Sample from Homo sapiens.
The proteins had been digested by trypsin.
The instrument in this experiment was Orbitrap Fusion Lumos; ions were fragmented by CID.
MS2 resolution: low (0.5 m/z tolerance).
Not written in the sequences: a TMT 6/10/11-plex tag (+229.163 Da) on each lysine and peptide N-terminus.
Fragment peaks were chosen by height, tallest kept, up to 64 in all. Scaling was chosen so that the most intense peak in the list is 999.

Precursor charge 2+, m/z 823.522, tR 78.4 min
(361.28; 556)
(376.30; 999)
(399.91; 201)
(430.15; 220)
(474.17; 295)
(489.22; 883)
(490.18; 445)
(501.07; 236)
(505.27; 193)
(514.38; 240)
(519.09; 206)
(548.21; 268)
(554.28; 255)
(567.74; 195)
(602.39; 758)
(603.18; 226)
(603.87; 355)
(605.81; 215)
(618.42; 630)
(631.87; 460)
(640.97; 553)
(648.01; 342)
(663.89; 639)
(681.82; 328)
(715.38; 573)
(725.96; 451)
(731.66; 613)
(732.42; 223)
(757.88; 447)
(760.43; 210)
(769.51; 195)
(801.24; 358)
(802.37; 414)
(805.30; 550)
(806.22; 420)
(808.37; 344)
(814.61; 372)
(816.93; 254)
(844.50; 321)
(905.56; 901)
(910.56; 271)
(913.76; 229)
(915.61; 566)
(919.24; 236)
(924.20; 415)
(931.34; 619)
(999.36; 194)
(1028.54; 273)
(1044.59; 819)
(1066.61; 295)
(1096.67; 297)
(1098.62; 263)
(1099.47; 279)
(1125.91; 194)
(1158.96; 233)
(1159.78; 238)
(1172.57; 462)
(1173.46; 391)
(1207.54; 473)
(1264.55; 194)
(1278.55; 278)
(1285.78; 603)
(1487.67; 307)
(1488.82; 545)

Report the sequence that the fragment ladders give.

The neutral mass is 1645.029 Da for the 2+ precursor at m/z 823.522.

Start at 19.018 (water plus a proton) and follow the y series from the C-terminus:
y1 376.30: +357.28 = K(+229.16)
y2 489.22: +112.92 = L/I
y3 602.39: +113.17 = L/I
y4 715.38: +112.99 = L/I
y5 844.50: +129.12 = E
y6 915.61: +71.11 = A
y7 1028.54: +112.93 = L/I
y9 1172.57: +144.03 = maybe G + S; order not shown
y10 1285.78: +113.21 = L/I
Step from the final y ion to the whole peptide (MH+): 360.26 = M with the terminal +229.16

b series read N-terminus first; origin at a proton (1.007):
b1 361.28: +360.27 = M with the terminal +229.16
b2 474.17: +112.89 = L/I
b4 618.42: +144.25 = maybe G + S; order not shown
b6 802.37: +183.95 = maybe A + L/I, or P + S; order not shown
b7 931.34: +128.97 = E
b8 1044.59: +113.25 = L/I
From: last b ion; to: whole peptide (MH+ - H2O); difference: 583.44 = residues not identified by this step

Sequence with mass gaps: ML{144.25}LAELLLK. L = Leu or Ile.

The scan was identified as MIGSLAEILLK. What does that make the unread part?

GS weighs 144.053, for the gap of 144.25.
Whole peptide: calculated 1645.025 Da, measured 1645.029.

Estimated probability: 99%
Assigned peaks:
361.28 b1
376.30 y1
474.17 b2
489.22 y2
602.39 y3
618.42 b4
715.38 y4
802.37 b6
814.61 prec-H2O++
844.50 y5
915.61 y6
931.34 b7
1028.54 y7
1044.59 b8
1098.62 y8-NH3
1172.57 y9
1173.46 y9 isotope
1285.78 y10